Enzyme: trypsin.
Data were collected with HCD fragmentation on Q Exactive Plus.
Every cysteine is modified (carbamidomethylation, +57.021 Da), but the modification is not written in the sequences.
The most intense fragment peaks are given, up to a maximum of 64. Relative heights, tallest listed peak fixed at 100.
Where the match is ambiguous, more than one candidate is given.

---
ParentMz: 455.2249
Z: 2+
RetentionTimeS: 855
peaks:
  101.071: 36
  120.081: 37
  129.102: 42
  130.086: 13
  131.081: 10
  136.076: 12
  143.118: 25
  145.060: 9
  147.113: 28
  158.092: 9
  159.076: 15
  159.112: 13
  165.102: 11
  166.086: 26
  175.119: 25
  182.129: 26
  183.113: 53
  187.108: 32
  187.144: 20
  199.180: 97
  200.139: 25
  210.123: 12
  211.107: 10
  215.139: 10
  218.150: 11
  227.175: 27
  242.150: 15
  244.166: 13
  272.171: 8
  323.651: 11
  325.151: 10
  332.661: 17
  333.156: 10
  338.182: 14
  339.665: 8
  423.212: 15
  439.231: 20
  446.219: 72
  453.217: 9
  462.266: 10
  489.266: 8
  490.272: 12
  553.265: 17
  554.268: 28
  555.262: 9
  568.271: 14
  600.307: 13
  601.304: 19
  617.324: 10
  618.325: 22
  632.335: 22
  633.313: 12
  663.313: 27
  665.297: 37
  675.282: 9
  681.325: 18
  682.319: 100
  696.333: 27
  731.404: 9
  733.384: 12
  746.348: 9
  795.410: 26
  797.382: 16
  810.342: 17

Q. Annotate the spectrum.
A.
- 175.119: y1
- 338.182: y2
- 439.231: y3
- 568.271: y4
- 682.319: y5
- 158.092: y1-NH3
- 210.123: b2-H2O
- 211.107: b2-NH3
- 325.151: b3-NH3
- 101.071: a1
- 200.139: a2
- 446.219: precursor-H2O++
- 136.076: Imm-Y

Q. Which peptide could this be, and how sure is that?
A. QVNETYR (confidence 99%)

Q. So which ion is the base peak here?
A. The identity of the m/z 682.319 peak is y5: the last 5 residues (NETYR), charge 1+.